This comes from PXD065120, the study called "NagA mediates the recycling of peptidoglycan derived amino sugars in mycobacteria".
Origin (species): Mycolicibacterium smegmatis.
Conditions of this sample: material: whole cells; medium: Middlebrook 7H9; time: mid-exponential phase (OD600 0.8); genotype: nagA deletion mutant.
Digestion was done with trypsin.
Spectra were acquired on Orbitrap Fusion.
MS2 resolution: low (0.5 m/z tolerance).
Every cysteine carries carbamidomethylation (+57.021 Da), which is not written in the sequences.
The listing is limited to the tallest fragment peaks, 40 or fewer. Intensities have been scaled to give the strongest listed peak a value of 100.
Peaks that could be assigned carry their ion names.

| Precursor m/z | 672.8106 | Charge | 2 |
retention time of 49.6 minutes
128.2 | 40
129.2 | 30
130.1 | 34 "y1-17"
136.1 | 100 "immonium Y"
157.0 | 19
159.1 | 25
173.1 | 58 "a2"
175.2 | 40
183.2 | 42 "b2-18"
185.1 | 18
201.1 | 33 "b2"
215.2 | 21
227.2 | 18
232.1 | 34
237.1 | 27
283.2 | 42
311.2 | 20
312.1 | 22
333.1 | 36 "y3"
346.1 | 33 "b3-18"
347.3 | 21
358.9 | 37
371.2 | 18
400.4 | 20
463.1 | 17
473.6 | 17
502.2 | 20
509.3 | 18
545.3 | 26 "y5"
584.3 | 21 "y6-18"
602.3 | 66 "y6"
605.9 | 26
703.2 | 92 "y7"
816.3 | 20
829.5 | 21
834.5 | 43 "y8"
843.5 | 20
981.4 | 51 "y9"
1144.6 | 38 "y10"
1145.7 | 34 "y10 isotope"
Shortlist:
1. VTYFMTGPDGEK	0.99
Molecular formula: C60H89N13O20S | Error: -0.1 ppm | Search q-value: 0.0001 | Protein match: Activator of Hsp90 ATPase homologue 1/2-like C-terminal domain-containing protein (MSMEG_6760, A0R731) | Residues: 62-73 | Organism: Mycolicibacterium smegmatis